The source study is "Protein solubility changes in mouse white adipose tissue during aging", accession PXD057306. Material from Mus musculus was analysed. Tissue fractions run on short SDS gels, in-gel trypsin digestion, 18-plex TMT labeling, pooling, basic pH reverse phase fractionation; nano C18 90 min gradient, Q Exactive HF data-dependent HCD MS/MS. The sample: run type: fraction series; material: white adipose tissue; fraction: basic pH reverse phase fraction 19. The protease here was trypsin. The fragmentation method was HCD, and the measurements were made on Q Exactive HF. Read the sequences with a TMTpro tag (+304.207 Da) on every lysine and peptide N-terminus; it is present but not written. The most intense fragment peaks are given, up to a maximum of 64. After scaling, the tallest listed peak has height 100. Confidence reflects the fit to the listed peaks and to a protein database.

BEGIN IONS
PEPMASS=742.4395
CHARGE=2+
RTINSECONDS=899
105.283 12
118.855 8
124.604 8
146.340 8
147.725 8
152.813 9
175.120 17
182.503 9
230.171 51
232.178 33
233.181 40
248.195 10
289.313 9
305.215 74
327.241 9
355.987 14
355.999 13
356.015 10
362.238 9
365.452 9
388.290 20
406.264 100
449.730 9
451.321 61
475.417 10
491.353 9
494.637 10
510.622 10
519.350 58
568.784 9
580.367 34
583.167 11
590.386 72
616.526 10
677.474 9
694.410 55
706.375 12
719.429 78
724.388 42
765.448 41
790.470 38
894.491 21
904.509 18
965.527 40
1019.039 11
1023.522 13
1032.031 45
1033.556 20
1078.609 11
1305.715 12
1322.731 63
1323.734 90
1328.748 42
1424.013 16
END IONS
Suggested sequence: TIAEANEK
Est. probability: 0.99
Theoretical neutral mass: 1482.8539 Da | Precursor error: +7.1 ppm | Explained intensity: 50% | Backbone bonds with an ion: 7 of 7 | Protein match: Laminin subunit gamma-1 (Lamc1, P02468) | Position in protein: 1395-1402 | Species: Mus musculus
Assigned peaks: 305.215 is intact tag, 406.264 is b1, 451.321 is y1, 491.353 is a2, 519.350 is b2, 580.367 is y2, 590.386 is b3, 694.410 is y3, 719.429 is b4, 765.448 is y4, 790.470 is b5, 894.491 is y5, 904.509 is b6, 965.527 is y6, 1033.556 is b7, 1078.609 is y7